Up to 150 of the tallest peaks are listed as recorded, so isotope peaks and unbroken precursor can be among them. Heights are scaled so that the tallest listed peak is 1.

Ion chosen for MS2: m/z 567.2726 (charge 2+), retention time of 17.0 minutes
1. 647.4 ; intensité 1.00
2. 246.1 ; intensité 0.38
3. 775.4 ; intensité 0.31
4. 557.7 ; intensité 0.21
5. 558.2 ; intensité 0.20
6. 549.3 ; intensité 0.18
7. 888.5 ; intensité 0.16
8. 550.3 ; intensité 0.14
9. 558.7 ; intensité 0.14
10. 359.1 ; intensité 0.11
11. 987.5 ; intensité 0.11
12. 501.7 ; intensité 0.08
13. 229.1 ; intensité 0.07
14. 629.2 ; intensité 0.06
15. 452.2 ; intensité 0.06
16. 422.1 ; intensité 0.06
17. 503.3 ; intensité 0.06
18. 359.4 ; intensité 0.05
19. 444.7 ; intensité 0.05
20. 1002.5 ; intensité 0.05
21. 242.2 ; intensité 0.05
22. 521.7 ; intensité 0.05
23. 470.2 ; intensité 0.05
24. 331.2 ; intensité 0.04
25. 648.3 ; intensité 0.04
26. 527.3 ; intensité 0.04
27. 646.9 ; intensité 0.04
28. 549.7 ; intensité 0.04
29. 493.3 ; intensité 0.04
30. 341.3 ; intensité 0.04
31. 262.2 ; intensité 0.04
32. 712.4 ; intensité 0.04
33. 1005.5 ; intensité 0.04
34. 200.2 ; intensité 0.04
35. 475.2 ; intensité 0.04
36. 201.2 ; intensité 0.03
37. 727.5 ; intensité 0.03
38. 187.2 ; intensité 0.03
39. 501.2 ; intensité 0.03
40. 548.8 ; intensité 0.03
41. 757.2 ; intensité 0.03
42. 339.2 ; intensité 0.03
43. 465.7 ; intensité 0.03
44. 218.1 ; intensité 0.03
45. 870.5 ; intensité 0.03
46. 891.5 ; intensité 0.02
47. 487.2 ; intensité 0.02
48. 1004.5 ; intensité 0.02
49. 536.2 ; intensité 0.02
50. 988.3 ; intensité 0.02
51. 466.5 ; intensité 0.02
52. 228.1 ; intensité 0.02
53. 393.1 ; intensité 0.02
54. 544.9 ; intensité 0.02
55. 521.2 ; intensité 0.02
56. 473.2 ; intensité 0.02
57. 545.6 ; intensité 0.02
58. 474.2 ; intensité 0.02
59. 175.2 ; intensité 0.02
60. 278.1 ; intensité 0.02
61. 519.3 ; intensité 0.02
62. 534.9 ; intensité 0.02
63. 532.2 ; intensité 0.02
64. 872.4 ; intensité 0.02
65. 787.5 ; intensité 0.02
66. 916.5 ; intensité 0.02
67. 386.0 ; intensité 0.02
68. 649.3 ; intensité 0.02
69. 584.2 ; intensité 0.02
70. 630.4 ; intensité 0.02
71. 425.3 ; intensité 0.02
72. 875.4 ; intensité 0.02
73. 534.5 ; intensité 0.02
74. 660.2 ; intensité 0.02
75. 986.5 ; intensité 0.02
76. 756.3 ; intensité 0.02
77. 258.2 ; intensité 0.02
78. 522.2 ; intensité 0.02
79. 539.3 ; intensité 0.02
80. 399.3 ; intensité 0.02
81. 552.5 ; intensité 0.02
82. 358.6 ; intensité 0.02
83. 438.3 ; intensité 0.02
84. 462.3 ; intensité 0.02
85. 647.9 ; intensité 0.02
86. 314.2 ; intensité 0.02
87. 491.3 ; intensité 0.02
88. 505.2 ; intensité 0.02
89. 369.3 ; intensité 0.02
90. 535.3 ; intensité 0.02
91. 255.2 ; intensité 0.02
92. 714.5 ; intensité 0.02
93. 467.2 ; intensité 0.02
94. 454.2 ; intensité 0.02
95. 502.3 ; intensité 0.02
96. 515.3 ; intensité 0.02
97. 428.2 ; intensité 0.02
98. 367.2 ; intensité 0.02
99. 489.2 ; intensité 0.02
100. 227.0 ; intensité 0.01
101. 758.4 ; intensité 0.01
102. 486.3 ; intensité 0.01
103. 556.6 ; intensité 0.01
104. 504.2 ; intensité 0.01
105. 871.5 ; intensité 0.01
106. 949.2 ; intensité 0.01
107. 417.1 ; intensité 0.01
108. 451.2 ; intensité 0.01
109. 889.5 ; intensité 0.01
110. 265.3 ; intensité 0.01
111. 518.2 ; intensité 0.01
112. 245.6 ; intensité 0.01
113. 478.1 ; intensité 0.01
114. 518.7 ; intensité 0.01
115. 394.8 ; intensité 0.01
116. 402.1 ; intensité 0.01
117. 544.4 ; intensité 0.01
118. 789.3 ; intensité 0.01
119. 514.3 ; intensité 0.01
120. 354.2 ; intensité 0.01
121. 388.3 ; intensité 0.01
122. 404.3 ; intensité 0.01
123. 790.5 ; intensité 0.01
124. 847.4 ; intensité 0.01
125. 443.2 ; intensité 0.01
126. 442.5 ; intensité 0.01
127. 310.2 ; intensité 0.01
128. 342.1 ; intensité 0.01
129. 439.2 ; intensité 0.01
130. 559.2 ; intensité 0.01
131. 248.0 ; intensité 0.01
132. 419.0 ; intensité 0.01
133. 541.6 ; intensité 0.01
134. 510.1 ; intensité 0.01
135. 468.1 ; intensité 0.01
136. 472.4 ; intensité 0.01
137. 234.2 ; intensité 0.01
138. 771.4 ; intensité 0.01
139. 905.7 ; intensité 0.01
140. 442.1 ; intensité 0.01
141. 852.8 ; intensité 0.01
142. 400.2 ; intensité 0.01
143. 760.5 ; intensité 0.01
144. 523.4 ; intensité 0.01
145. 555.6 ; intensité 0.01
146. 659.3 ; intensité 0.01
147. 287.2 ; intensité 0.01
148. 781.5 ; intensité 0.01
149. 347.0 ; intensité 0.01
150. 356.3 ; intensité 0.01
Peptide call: MNIKPQC(+57.02)DK
Posterior probability: 99%
Formula: C46H80N14O15S2 | Precursor mass error: -5.5 ppm | Cleavages seen: 8 of 8 | Order not fixed by the main ion series: none
Fragment annotation:
- y2, 262.2
- y3, 422.1
- y4, 550.3
- y5, 647.4
- y6, 775.4
- y7, 888.5
- y8, 1002.5
- y8++, 501.7
- b2, 246.1
- b3, 359.1
- b4, 487.2
- b6, 712.4
- b7, 872.4
- b8, 987.5
- y4-H2O, 532.2
- y5-H2O, 629.2
- y7-H2O, 870.5
- b2-H2O, 228.1
- b2-NH3, 229.1
- b3-H2O, 341.3
- a2, 218.1
- a3, 331.2
- parent-H2O++, 558.2
- y7 M+1, 889.5
- b8 M+1, 988.3

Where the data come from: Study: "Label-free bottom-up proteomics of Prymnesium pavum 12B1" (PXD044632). Species of origin: Prymnesium parvum. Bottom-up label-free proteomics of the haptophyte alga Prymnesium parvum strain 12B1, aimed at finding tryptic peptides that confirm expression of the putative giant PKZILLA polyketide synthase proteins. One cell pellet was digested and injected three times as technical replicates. Conditions of this sample: strain: 12B1; material: lyophilized cell pellet; extract: tryptic peptides (urea/SDS lysate). The peptides result from digestion with trypsin. Setup: Orbitrap Fusion, CID. MS2 resolution: low (0.5 m/z tolerance).